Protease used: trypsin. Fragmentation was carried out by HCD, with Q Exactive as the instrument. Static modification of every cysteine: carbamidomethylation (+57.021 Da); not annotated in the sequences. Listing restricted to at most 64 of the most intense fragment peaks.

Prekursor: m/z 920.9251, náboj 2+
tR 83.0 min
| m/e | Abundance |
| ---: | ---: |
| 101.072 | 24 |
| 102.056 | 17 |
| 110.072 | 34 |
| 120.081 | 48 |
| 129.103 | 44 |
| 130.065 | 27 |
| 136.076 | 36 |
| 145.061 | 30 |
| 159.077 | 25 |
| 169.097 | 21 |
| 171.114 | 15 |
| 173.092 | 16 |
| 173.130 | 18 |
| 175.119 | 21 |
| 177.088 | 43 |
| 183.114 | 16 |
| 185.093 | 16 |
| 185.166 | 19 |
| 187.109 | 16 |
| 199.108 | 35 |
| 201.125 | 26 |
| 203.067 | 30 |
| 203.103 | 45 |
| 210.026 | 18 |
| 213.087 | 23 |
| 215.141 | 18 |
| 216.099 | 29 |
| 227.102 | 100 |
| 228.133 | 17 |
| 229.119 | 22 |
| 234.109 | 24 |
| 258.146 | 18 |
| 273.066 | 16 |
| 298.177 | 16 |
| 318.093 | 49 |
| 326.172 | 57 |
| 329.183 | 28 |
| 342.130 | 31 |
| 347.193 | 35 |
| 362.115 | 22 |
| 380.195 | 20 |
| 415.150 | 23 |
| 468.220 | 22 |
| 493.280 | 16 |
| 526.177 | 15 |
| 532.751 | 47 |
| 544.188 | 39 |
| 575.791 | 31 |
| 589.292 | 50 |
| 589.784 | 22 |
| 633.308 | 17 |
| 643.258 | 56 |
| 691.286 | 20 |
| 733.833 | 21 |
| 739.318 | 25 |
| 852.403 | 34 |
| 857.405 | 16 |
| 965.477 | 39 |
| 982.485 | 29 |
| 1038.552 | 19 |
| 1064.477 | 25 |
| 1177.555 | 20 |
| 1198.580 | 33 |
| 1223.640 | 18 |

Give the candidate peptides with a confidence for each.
{"SDDPEVCAQIHEIIGSA": "99%"}

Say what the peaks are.
ion	m/z
int(PEV)	326.17
b6	643.26
b3	318.09
y2	177.09
b5	544.19
y4	347.19
immonium H	110.07
y11	1198.58
int(DPE)	342.13
b2	203.07
y3-H2O	216.10
y4-H2O	329.18
y2-H2O	159.08
b13-NH3++	739.32
y3	234.11
immonium Q	101.07
b4	415.15
b12++	691.29
int(IHE)	380.20
y10	1038.55
int(IGS)	258.15
immonium E	102.06
int(IHEI)	493.28
b5-H2O	526.18

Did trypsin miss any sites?
The peptide contains none.

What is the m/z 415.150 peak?
The ion observed at m/z 415.150 is b4. It represents the first 4 residues (SDDP), charge 1+.

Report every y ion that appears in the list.
y2, y3, y4, y10 and y11.